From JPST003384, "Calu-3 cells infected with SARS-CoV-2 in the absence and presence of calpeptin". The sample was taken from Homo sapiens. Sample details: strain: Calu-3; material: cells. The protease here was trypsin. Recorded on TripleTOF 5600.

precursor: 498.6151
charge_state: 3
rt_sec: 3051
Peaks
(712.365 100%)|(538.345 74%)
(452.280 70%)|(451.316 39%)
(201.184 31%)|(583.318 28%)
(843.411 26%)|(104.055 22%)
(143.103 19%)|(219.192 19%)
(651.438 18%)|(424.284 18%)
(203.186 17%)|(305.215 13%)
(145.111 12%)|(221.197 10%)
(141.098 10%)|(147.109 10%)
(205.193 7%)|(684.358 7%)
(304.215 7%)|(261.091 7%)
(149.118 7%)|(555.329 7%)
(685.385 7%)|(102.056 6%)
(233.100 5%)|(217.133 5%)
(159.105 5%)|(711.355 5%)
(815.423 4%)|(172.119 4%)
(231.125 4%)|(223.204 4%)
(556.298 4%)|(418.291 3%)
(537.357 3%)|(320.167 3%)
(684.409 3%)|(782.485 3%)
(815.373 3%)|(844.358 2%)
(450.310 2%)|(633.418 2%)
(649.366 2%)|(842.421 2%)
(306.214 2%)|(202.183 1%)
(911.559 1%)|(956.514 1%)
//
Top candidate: (+304.21)-FMEMLSK(+304.21) [0.99]
Modified residues: an iTRAQ 8-plex tag on the N-terminus and an iTRAQ 8-plex tag on K7; Calculated mass: 1492.8243 Da; Precursor mass error: -0.6 ppm; Intensity explained: 66%; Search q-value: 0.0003; Species: Homo sapiens; Order not shown by the fragments: none
What each peak is: 102.056 [immonium E], 104.055 [immonium M], 261.091 [ME internal], 305.215 [whole tag], 424.284 [a_1], 451.316 [y_1], 452.280 [b_1], 538.345 [y_2], 555.329 [a_2], 583.318 [b_2], 633.418 [y_3-18], 651.438 [y_3], 684.358 [a_3], 712.365 [b_3], 782.485 [y_4], 843.411 [b_4]